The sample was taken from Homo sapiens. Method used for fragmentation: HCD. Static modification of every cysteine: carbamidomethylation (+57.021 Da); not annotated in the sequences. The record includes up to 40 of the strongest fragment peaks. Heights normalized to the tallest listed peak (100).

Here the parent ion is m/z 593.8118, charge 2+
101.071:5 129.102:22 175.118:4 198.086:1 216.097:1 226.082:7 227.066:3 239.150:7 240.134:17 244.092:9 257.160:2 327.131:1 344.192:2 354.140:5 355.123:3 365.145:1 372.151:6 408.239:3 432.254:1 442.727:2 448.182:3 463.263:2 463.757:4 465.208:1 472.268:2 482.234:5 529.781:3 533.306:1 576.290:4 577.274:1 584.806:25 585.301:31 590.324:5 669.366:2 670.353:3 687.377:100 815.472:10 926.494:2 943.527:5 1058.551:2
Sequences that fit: {"QDQKPGTSGLR": "99%"}
Modifications: none | Molecular formula: C48H83N17O18 | Precursor mass error: -1.0 ppm | Intensity explained: 80% | Backbone bonds with an ion: 8 of 10 | Source protein: Phosphoglucomutase-1 (PGM1, P36871) | Residues whose order the peaks leave open: S8-L10
Fragment ions: {"y7": 687.38, "p-NH3++": 585.30, "p-H2O++": 584.81, "y8": 815.47, "b2": 244.09, "b2-H2O": 226.08, "b3": 372.15, "b3-H2O": 354.14, "b4-H2O": 482.23, "y6": 590.32, "y9": 943.53, "a1": 101.07, "y9-NH3++": 463.76, "y1": 175.12, "b3-NH3": 355.12, "y8++": 408.24, "b2-NH3": 227.07, "y10++": 529.78, "y7-NH3": 670.35, "y9-H2O++": 463.26, "y7++": 344.19, "y9++": 472.27, "QK internal": 257.16, "y7-H2O": 669.37, "y10": 1058.55, "y4": 432.25, "a2": 216.10, "y5": 533.31}